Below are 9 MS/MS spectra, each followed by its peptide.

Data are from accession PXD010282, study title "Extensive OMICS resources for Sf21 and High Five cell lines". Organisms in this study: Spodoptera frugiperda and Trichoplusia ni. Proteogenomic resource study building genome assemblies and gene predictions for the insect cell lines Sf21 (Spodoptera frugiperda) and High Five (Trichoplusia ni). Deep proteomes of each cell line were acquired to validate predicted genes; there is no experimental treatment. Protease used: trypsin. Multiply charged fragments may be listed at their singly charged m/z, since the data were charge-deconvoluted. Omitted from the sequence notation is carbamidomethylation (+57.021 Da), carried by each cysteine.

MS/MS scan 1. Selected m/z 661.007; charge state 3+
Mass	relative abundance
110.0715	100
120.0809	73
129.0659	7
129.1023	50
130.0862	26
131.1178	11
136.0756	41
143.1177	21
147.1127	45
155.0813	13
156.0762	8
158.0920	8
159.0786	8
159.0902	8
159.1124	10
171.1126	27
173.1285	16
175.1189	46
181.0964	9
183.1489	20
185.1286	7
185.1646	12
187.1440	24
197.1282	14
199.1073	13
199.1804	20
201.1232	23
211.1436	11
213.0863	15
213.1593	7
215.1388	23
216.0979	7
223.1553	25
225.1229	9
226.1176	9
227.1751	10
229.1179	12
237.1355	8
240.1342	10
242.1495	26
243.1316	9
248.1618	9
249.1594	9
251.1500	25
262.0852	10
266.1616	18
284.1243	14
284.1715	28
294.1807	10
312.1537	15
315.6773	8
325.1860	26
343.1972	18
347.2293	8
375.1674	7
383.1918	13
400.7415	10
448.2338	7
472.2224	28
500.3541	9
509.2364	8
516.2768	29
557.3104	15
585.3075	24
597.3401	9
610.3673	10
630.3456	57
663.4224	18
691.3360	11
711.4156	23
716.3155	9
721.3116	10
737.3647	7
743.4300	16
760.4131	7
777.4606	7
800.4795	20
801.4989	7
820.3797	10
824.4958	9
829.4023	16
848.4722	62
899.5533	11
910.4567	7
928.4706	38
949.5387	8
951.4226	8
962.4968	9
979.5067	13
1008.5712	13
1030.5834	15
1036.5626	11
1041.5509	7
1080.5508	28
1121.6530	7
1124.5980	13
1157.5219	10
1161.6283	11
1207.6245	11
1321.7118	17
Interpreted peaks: y1 +R = 175.1189; y4 +VLL = 500.3541; y5 +Y = 663.4224; y6 +H = 800.4795; y6^2 = 400.7415; y7 +V = 899.5533; y8 +M = 1030.5834; y9 +M = 1161.6283; b2 +HL = 251.1500; b4 +EE = 509.2364; b6 +PD = 721.3116; b7 +V = 820.3797; b8 +M = 951.4226; y1-NH3 = 158.0920; a2 = 223.1553; internal PDV = 312.1537; immonium H = 110.0715; immonium Y = 136.0756
Potential peptides:
- HLEEPDVMMVHYVLLR (confidence 0.99)
Intensity explained: 23%
Order not shown by the fragments: H1-L2, P5-D6, V13-L15

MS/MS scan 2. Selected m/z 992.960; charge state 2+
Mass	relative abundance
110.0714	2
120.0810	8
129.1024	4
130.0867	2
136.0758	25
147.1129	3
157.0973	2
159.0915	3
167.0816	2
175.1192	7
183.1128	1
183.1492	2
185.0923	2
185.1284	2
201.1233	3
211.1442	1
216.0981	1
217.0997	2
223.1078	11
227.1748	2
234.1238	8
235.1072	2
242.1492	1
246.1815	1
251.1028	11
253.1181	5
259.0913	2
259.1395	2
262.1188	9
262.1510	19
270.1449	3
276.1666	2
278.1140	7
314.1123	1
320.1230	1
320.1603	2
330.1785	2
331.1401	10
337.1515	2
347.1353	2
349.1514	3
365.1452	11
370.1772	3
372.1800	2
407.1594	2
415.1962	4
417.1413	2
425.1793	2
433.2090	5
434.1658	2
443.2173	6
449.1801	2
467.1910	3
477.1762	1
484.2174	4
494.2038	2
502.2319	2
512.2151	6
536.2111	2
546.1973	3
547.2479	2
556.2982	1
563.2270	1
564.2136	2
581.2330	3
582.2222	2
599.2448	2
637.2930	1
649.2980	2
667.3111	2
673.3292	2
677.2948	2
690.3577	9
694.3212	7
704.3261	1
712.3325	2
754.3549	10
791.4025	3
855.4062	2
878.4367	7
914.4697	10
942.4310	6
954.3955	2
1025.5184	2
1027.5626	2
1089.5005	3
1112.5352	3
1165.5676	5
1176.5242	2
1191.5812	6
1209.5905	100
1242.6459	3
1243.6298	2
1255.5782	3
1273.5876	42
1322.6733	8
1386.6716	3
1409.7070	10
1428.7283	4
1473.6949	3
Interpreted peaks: y1 +R = 175.1192; y2 +T = 276.1666; y6 = 754.3549; y7 +T = 855.4062; y8 +S = 942.4310; y9 +F = 1089.5005; y10 +S = 1176.5242; y11 +P = 1273.5876; y11^2 = 637.2930; y12 +L = 1386.6716; y13 +S = 1473.6949; b2 +SY = 251.1028; b3 +N = 365.1452; b4 +F = 512.2151; b5 +S = 599.2448; b6 +L = 712.3325; y2-NH3 = 259.1395; y6-CH4SO = 690.3577; y7-CH4SO = 791.4025; y8-CH4SO = 878.4367; y10-CH4SO = 1112.5352; y11-CH4SO = 1209.5905; y11-H2O = 1255.5782; y12-CH4SO = 1322.6733; y13-CH4SO = 1409.7070; b3-H2O = 347.1353; b4-H2O = 494.2038; b5-H2O = 581.2330; b5-NH3 = 582.2222; b6-H2O = 694.3212; a2 = 223.1078; a3 = 337.1515; a4 = 484.2174; internal NFS-H2O = 331.1401; internal NFS = 349.1514; internal YNF = 425.1793; internal FSTP = 433.2090; immonium F = 120.0810; immonium Y = 136.0758
Potential peptides:
- SYNFSLPSFSTPSFM(ox)TR (confidence 0.99)
Intensity explained: 66%
Order not shown by the fragments: S1-Y2, P12-M15

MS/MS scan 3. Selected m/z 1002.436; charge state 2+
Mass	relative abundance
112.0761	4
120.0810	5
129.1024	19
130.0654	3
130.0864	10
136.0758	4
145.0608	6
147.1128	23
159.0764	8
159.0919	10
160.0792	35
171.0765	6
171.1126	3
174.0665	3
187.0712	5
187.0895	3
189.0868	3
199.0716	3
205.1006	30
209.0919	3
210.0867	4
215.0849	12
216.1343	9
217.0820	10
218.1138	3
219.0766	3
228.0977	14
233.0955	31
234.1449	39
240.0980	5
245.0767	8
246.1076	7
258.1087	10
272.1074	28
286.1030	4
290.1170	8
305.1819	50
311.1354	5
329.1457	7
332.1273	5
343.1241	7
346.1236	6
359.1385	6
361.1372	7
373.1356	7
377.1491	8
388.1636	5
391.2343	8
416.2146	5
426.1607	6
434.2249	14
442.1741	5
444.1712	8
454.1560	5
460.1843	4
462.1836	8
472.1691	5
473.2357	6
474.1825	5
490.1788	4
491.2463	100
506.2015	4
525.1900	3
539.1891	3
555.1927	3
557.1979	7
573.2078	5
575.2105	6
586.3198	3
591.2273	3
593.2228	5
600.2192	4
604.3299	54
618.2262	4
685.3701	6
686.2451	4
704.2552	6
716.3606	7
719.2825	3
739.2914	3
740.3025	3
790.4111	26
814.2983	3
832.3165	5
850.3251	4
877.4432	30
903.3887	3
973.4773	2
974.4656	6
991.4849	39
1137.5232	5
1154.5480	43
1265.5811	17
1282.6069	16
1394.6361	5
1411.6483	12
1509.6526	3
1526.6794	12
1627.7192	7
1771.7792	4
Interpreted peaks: y1 +K = 147.1128; y2 +S = 234.1449; y3 +A = 305.1819; y4 +E = 434.2249; y5 +G = 491.2463; y6 +L = 604.3299; y7 +W = 790.4111; y8 +S = 877.4432; y9 +N = 991.4849; y10 +Y = 1154.5480; y11 +Q = 1282.6069; y12 +E = 1411.6483; y13 +D = 1526.6794; y14 +T = 1627.7192; y16 +GS = 1771.7792; b2 +MT = 233.0955; b3 +G = 290.1170; b4 +S = 377.1491; b6 +TD = 593.2228; b8 +EQ = 850.3251; y1-H2O = 129.1024; y1-NH3 = 130.0864; y2-H2O = 216.1343; y4-H2O = 416.2146; y5-H2O = 473.2357; y6-H2O = 586.3198; y9-H2O = 973.4773; y9-NH3 = 974.4656; y10-NH3 = 1137.5232; y11-NH3 = 1265.5811; y13-NH3 = 1509.6526; b2-H2O = 215.0849; b3-H2O = 272.1074; b4-H2O = 359.1385; b5-H2O = 460.1843; b6-H2O = 575.2105; b7-H2O = 704.2552; b8-H2O = 832.3165; a2 = 205.1006; internal GS = 145.0608; internal TG = 159.0764; internal ST-H2O = 171.0765; internal LG = 171.1126; internal GE = 187.0712; internal ST = 189.0868; internal TD-H2O = 199.0716; internal TD = 217.0820; internal TGS-H2O = 228.0977; internal EQ-H2O = 240.0980; internal DE = 245.0767; internal TGS = 246.1076; internal EQ = 258.1087; internal TDE = 346.1236; internal GSTD = 361.1372; internal DEQ = 373.1356; internal NSW = 388.1636; internal TDEQ = 474.1825; immonium Y = 136.0758; immonium W = 159.0919
Potential peptides:
- MTGSTDEQYNSWLGEASK (confidence 0.99)
Intensity explained: 80%
Order not shown by the fragments: M1-T2

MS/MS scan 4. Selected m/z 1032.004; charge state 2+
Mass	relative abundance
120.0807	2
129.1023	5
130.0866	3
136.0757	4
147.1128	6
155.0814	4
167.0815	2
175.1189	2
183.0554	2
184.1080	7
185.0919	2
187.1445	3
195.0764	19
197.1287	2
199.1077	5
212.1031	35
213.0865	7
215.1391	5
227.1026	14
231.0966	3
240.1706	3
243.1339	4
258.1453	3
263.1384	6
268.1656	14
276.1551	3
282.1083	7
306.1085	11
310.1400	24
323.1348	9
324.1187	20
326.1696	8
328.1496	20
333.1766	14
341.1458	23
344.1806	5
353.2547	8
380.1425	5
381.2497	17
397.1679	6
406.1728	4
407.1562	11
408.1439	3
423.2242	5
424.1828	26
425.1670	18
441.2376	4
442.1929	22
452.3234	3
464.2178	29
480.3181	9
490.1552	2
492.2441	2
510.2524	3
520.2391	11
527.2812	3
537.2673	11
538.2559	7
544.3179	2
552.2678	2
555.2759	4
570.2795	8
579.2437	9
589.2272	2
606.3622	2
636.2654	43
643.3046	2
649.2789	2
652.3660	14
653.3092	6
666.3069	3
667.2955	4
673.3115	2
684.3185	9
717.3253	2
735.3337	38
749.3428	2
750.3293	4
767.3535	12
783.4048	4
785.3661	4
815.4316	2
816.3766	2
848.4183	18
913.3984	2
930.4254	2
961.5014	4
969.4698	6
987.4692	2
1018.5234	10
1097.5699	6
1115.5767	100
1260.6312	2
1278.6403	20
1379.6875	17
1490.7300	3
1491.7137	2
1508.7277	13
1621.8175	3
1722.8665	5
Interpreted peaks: y1 +K = 147.1128; y2 +E = 276.1551; y3 +G = 333.1766; y4 +M = 464.2178; y5 +D = 579.2437; y6 +G = 636.2654; y7 +V = 735.3337; y8 +I = 848.4183; y9 +L = 961.5014; y10 +G = 1018.5234; y11 +P = 1115.5767; y12 +Y = 1278.6403; y13 +T = 1379.6875; y14 +E = 1508.7277; y15 +L = 1621.8175; y16 +T = 1722.8665; b2 +NP = 212.1031; b3 +E = 341.1458; b4 +T = 442.1929; b5 +L = 555.2759; b6 +E = 684.3185; b7 +T = 785.3661; y1-H2O = 129.1023; y1-NH3 = 130.0866; y2-H2O = 258.1453; y7-H2O = 717.3253; y11-H2O = 1097.5699; y12-H2O = 1260.6312; y14-H2O = 1490.7300; y14-NH3 = 1491.7137; b2-NH3 = 195.0764; b3-H2O = 323.1348; b3-NH3 = 324.1187; b4-H2O = 424.1828; b4-NH3 = 425.1670; b5-H2O = 537.2673; b5-NH3 = 538.2559; b6-H2O = 666.3069; b6-NH3 = 667.2955; b7-H2O = 767.3535; b8-H2O = 930.4254; a2 = 184.1080; a5 = 527.2812; internal PG = 155.0814; internal TL-CO = 187.1445; internal TL-H2O = 197.1287; internal PE-CO = 199.1077; internal ET-H2O = 213.0865; internal TL = 215.1391; internal PE = 227.1026; internal ET = 231.0966; internal LE = 243.1339; internal PGL = 268.1656; internal PET-H2O = 310.1400; internal ETL-H2O = 326.1696; internal PET = 328.1496; internal ETL = 344.1806; internal PGLI = 381.2497; internal PETL = 441.2376; internal PGLIV = 480.3181; internal PETLE = 570.2795; immonium Y = 136.0757
Potential peptides:
- NPETLETYPGLIVGDMGEK (confidence 0.99)
Intensity explained: 83%
Order not shown by the fragments: N1-P2

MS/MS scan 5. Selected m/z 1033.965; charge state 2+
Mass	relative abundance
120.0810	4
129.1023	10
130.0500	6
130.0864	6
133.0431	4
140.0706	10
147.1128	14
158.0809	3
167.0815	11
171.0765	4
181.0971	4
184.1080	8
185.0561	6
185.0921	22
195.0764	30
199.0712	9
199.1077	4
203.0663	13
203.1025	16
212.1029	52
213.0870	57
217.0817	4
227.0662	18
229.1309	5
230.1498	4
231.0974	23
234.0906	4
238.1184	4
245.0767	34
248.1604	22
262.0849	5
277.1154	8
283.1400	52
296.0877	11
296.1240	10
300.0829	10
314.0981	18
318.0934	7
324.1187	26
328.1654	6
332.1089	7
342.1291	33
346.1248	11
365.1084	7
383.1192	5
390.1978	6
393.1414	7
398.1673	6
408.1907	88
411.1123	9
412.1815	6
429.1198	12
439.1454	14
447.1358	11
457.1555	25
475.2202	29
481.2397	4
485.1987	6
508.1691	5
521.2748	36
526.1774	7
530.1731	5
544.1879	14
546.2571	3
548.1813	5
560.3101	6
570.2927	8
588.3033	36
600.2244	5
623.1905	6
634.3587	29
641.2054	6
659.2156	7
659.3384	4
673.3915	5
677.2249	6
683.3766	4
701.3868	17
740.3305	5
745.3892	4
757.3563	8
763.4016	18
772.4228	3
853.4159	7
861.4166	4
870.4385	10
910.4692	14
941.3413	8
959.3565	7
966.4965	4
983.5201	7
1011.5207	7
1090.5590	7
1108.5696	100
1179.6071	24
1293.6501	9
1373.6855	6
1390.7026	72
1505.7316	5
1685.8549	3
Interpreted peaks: y1 +K = 147.1128; y2 +T = 248.1604; y3 +C = 408.1907; y4 +I = 521.2748; y5 +L = 634.3587; y6 +E = 763.4016; y7 +F = 910.4692; y8 +T = 1011.5207; y9 +P = 1108.5696; y10 +A = 1179.6071; y11 +N = 1293.6501; y12 +P = 1390.7026; y13 +D = 1505.7316; b2 +ET = 231.0974; b6 = 677.2249; b9 +PNA = 959.3565; y1-H2O = 129.1023; y1-NH3 = 130.0864; y2-H2O = 230.1498; y6-H2O = 745.3892; y9-H2O = 1090.5590; y12-NH3 = 1373.6855; b2-H2O = 213.0870; b3-H2O = 342.1291; b4-H2O = 457.1555; b5-H2O = 544.1879; b6-H2O = 659.2156; b9-H2O = 941.3413; a2 = 203.1025; internal PT-H2O = 181.0971; internal PN-CO = 184.1080; internal DS-H2O = 185.0561; internal PT = 199.1077; internal DS = 203.0663; internal PN = 212.1029; internal ED-CO = 217.0817; internal ED-H2O = 227.0662; internal CT-CO = 234.0906; internal ED = 245.0767; internal CT = 262.0849; internal PNA = 283.1400; internal DSD-H2O = 300.0829; internal EDS-H2O = 314.0981; internal DSD = 318.0934; internal EDS = 332.1089; internal TED = 346.1248; internal DPNA = 398.1673; internal EDSD = 447.1358; internal PTFE = 475.2202; internal PNAPT = 481.2397; internal PTFEL = 588.3033; internal PTFELI = 701.3868; immonium F = 120.0810; immonium C(cam) = 133.0431
Potential peptides:
- ETEDSDPNAPTFELICTK (confidence 0.99)
Intensity explained: 75%
Order not shown by the fragments: E1-T2, E3-S5

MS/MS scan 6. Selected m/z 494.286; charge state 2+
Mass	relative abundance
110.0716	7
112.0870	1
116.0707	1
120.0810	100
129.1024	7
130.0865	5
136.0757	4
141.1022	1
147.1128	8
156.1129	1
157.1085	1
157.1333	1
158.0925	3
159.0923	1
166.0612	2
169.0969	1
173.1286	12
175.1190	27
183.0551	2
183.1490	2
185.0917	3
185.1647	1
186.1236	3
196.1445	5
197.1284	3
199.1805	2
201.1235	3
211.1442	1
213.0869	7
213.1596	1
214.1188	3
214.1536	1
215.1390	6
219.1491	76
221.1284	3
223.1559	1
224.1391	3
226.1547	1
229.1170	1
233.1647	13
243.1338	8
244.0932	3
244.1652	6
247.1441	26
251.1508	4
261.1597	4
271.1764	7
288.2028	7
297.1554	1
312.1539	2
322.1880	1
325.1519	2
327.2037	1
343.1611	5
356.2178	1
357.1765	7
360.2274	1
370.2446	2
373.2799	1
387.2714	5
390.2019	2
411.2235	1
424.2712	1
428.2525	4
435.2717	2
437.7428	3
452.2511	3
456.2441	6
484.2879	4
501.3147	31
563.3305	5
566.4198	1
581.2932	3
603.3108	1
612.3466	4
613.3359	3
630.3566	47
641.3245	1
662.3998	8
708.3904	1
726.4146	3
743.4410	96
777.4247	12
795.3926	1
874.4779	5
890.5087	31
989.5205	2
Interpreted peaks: y1 +R = 175.1190; y2 +F = 322.1880; y3 +L = 435.2717; y4 +Q = 563.3305; y5 +V = 662.3998; y6 +D = 777.4247; y7 +P = 874.4779; y7^2 = 437.7428; b2 +LP = 211.1442; y1-H2O = 157.1085; y1-NH3 = 158.0925; a2 = 183.1490; internal PDV = 312.1539; internal DVQ = 343.1611; internal DVQL = 456.2441; immonium R-NH3 = 112.0870; immonium F = 120.0810
Potential peptides:
- LPDVQLFR (confidence 0.98)
Intensity explained: 26%
Order not shown by the fragments: none

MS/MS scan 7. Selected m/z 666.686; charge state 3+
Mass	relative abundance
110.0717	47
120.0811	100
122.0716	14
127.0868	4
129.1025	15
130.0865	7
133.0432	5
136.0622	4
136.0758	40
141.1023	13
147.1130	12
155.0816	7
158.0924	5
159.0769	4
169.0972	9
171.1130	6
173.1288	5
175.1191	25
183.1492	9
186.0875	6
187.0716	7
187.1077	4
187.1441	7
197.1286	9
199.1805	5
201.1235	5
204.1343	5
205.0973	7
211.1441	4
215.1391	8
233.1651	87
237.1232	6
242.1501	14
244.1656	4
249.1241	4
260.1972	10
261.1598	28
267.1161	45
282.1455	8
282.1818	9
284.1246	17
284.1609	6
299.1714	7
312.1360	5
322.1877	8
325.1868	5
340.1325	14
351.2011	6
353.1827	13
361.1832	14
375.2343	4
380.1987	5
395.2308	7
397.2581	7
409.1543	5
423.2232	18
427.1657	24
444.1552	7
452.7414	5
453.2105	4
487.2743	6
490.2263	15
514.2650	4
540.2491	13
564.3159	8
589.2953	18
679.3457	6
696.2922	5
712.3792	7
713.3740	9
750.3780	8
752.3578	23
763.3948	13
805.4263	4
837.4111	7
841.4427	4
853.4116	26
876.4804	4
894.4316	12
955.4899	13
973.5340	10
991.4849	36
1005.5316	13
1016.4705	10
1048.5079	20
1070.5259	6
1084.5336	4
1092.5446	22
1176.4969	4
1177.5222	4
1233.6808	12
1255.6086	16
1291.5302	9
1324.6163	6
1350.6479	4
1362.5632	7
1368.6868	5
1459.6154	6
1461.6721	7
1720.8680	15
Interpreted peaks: y1 +K = 147.1130; y2 +L = 260.1972; y3 +H = 397.2581; y7 = 841.4427; y8 +N = 955.4899; y9 +H = 1092.5446; y10 +Y = 1255.6086; y11 +L = 1368.6868; y14^2 +GLA = 805.4263; b2 +FI = 261.1598; y1-H2O = 129.1025; y1-NH3 = 130.0865; a2 = 233.1651; internal GLA = 242.1501; internal IQG = 299.1714; internal SVEH = 453.2105; immonium H = 110.0717; immonium F = 120.0811; immonium Y = 136.0758
Potential peptides:
- FIQGLALYHNESVEHLK (confidence 0.99)
Intensity explained: 36%
Order not shown by the fragments: F1-I2, G4-A6, E11-E14

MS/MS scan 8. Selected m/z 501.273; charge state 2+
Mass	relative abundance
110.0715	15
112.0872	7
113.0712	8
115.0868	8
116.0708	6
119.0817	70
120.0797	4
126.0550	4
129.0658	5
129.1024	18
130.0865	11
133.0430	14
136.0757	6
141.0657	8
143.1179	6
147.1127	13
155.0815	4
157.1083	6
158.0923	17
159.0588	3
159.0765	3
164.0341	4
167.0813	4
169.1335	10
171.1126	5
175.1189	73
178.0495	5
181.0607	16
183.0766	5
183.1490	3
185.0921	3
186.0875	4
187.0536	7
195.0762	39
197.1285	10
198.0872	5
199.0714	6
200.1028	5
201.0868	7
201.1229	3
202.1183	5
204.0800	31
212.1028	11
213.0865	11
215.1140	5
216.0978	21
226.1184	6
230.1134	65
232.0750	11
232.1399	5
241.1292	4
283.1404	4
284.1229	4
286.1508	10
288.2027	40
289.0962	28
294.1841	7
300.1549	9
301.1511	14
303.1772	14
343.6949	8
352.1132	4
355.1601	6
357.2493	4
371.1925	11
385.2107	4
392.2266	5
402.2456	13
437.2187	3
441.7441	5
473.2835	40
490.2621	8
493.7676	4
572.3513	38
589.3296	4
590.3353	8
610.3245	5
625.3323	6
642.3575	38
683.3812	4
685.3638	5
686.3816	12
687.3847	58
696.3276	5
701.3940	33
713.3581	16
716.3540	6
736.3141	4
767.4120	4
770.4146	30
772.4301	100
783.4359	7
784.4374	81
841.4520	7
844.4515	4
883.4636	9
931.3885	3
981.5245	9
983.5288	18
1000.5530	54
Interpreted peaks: y1 +R = 175.1189; y2 +G = 232.1399; y3 +A = 303.1772; y4 +V = 402.2456; y5 +A = 473.2835; y6 +V = 572.3513; y7 +E = 701.3940; y8 +A = 772.4301; b2 +TQ = 230.1134; b3 +A = 301.1511; y1-H2O = 157.1083; y1-NH3 = 158.0923; y2-NH3 = 215.1140; y3-NH3 = 286.1508; y7-H2O = 683.3812; y9-NH3 = 883.4636; y9-H2O^2 = 441.7441; b2-H2O = 212.1028; b2-NH3 = 213.0865; b3-H2O = 283.1404; b3-NH3 = 284.1229; a2 = 202.1183; internal AEV = 300.1549; internal AEVA = 371.1925; immonium R-NH3 = 112.0872
Potential peptides:
- TQAEVAVAGR (confidence 0.99)
Intensity explained: 36%
Order not shown by the fragments: T1-Q2

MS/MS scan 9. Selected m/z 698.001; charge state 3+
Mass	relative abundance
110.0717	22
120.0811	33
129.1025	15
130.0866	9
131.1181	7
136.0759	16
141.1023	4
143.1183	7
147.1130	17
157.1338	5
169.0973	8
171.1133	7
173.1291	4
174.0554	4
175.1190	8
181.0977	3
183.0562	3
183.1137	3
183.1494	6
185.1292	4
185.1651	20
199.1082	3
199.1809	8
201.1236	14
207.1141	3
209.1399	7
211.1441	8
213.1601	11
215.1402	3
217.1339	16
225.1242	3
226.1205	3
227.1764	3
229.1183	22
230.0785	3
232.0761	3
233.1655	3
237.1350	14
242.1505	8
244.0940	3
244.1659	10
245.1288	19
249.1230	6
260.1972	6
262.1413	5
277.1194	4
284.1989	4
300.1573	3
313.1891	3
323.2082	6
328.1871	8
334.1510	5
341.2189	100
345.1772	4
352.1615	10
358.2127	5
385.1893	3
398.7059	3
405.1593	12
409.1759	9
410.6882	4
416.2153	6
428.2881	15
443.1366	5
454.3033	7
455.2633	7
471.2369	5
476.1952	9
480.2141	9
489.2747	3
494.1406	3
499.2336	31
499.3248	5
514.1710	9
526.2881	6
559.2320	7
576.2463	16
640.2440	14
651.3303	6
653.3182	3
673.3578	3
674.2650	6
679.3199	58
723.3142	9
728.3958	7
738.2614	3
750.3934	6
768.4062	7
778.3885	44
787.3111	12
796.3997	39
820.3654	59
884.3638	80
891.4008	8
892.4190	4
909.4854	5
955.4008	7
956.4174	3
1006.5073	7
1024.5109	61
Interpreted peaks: y1 +K = 147.1130; y2 +D = 262.1413; y3 +M(ox) = 409.1759; y4 +A = 480.2141; y5 +C = 640.2440; y6 +F = 787.3111; y7 +P = 884.3638; y8 +A = 955.4008; b2 +HV = 237.1350; b3 +D = 352.1615; b4 +F = 499.2336; b7 +PTV = 796.3997; b7^2 = 398.7059; b8 +L = 909.4854; b9 +D = 1024.5109; y1-H2O = 129.1025; y1-NH3 = 130.0866; y3-CH4SO = 345.1772; y4-CH4SO = 416.2153; y5-CH4SO = 576.2463; y6-CH4SO = 723.3142; y7-CH4SO = 820.3654; y8-CH4SO = 891.4008; b3-H2O = 334.1510; b6-H2O = 679.3199; b7-H2O = 778.3885; b9-H2O = 1006.5073; a2 = 209.1399; a4 = 471.2369; a7 = 768.4062; internal AP-CO = 141.1023; internal LA-CO = 157.1338; internal AP = 169.0973; internal PT-CO = 171.1133; internal TV-CO = 173.1291; internal PT-H2O = 181.0977; internal TV-H2O = 183.1137; internal LA = 185.1292; internal VL-CO = 185.1651; internal PT = 199.1082; internal TV = 201.1236; internal VL = 213.1601; internal FP-CO = 217.1339; internal LD = 229.1183; internal CA = 232.0761; internal FP = 245.1288; internal DLA = 300.1573; internal VLD = 328.1871; internal PFC = 405.1593; internal APFC = 476.1952; internal CAM(ox)D = 494.1406; internal PTVLD = 526.2881; internal PFCAM(ox)D = 738.2614; immonium H = 110.0717; immonium F = 120.0811
Potential peptides:
- HVDFPTVLDLAPFCAM(ox)DK (confidence 0.99)
Intensity explained: 70%
Order not shown by the fragments: H1-V2, P5-V7